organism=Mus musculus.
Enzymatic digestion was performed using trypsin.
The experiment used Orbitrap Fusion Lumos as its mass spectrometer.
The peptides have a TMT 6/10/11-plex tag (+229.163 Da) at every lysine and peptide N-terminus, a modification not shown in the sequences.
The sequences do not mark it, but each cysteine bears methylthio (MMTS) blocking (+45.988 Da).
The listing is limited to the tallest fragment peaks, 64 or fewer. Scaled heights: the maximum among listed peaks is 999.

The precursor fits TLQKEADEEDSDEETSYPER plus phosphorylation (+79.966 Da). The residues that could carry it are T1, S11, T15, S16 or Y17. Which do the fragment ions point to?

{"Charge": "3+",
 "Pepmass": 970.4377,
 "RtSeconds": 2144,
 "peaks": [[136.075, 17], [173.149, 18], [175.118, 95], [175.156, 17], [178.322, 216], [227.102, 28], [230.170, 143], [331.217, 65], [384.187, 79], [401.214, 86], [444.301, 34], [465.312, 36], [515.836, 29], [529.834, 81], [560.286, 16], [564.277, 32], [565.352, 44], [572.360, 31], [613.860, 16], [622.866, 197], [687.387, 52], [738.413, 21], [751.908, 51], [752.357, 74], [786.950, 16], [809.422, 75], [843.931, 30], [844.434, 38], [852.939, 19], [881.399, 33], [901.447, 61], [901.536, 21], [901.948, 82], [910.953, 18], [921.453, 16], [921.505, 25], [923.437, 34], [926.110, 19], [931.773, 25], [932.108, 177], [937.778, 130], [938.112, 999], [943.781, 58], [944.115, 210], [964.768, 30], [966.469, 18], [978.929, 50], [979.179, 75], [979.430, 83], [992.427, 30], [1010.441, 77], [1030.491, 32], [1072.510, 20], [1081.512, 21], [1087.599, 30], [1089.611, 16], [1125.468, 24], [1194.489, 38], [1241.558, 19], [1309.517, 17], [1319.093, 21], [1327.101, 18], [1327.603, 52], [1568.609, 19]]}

TLQKEADEEDS[Phospho]DEETSYPER, with S11 as the site. Take y6 at 752.357, y7 at 881.399 and y8 at 1010.441: this evidence fits S11 and not T15. Placement on S11 fits y6 at 752.357, y7 at 881.399 and y8 at 1010.441; placement on S16 does not. y6 at 752.357, y7 at 881.399 and y8 at 1010.441 can be explained by S11 but not by Y17.

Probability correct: 0.99
Matched peaks:
175.118: y1
401.214: y3
564.277: y4
752.357: y6
881.399: y7
1010.441: y8
1125.468: y9
331.217: b1
444.301: b2
572.360: b3
465.312: b4 2+
529.834: b5 2+
565.352: b6 2+
622.866: b7 2+
687.387: b8 2+
751.908: b9 2+
809.422: b10 2+
384.187: y3-NH3
992.427: y8-H2O
1194.489: y10-H3PO4
1309.517: y11-H3PO4
613.860: b7-H2O 2+
843.931: b11-H3PO4 2+
901.447: b12-H3PO4 2+
1030.491: b14-H3PO4 2+
937.778: p-H3PO4 3+
964.768: p-NH3 3+
136.075: imm. Y
230.170: intact tag
844.434: b11-H3PO4 2+ isotope
901.948: b12-H3PO4 2+ isotope